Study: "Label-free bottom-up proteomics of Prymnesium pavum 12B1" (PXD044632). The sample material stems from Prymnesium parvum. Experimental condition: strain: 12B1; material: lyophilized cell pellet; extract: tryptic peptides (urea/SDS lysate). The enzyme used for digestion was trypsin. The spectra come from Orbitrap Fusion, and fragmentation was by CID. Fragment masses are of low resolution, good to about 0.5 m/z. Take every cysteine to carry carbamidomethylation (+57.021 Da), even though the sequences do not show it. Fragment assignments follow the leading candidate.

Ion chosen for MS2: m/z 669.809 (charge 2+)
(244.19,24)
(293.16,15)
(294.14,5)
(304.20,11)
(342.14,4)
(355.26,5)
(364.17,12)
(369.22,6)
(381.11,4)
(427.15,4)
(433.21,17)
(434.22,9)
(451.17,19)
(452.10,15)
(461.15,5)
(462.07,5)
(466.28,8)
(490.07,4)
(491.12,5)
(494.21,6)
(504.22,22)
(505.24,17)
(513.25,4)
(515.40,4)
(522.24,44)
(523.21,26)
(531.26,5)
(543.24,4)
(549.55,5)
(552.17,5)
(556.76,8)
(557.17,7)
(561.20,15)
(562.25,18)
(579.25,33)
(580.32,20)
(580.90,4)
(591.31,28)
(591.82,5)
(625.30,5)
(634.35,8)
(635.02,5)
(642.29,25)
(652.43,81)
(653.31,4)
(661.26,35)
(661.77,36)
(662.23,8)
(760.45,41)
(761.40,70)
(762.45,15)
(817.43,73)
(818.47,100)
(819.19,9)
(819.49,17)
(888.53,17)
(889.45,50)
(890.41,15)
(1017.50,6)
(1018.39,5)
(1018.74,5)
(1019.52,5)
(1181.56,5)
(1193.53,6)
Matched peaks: 461.15 = y4+ | 760.45 = y7+ +PSD | 817.43 = y8+ +G | 888.53 = y9+ +A | 1017.50 = y10+ +E | 634.35 = y12++ +SY | 451.17 = b4+ | 522.24 = b5+ +A | 579.25 = b6+ +G | 304.20 = b3-H2O+ | 433.21 = b4-H2O+ | 504.22 = b5-H2O+ | 561.20 = b6-H2O+ | 494.21 = a5+ | 661.26 = precursor-H2O++ | 661.77 = precursor-NH3++
Hits:
  ASYEAGPSDNSLK 99%
Modifications: none | Formula: C56H87N15O23 | Calculated monoisotopic mass: 1337.6099 Da | Protein: ShKT domain-containing protein (AB1Y20_022806, A0AB34JET2) | Residues: 267-279 | Taxon: Prymnesium parvum | Neutral mass: 1337.603 Da